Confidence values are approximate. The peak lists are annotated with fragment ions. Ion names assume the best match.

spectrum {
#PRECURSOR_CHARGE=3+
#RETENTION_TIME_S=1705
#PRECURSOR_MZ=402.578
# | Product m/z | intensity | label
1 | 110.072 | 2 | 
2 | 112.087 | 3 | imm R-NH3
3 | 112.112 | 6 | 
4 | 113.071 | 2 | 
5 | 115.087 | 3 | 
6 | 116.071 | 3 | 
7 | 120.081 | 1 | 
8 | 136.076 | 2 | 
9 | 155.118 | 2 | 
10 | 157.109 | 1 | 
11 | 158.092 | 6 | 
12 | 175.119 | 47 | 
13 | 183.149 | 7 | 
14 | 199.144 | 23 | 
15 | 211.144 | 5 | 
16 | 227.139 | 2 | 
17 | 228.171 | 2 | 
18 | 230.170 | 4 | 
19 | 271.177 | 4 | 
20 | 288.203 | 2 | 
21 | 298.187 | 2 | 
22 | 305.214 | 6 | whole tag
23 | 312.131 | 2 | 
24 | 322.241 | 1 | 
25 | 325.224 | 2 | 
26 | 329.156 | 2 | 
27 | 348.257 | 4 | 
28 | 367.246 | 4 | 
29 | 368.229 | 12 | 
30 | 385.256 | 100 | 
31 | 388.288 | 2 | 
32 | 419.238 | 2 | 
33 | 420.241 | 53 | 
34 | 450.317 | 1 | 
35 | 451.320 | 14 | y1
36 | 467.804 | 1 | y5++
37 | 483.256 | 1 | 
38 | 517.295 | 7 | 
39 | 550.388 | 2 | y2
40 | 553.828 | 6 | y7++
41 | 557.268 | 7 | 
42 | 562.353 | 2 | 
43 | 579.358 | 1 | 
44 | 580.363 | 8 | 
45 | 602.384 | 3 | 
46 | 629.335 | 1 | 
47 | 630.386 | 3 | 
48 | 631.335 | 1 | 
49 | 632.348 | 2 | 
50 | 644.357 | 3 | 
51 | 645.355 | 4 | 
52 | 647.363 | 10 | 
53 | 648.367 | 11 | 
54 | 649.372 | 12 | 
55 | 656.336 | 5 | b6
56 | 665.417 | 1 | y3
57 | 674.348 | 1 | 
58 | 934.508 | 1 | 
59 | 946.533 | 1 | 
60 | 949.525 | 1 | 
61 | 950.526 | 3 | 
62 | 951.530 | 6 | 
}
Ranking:
- VGDRIDVK[+304.2071] (prob. 85%)
Formula: C46[13C]7H93N13[15N]2O16; Monoisotopic mass: 1204.7100 Da; Intensity explained: 9%; Measured neutral mass: 1204.712 Da; Order not shown by the fragments: G2-D3, R4-I5

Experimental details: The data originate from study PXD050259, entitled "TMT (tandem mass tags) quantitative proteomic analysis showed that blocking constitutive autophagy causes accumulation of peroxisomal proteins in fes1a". Sample: Arabidopsis thaliana. The digesting enzyme was trypsin. MS/MS on Q Exactive HF, fragmentation by HCD.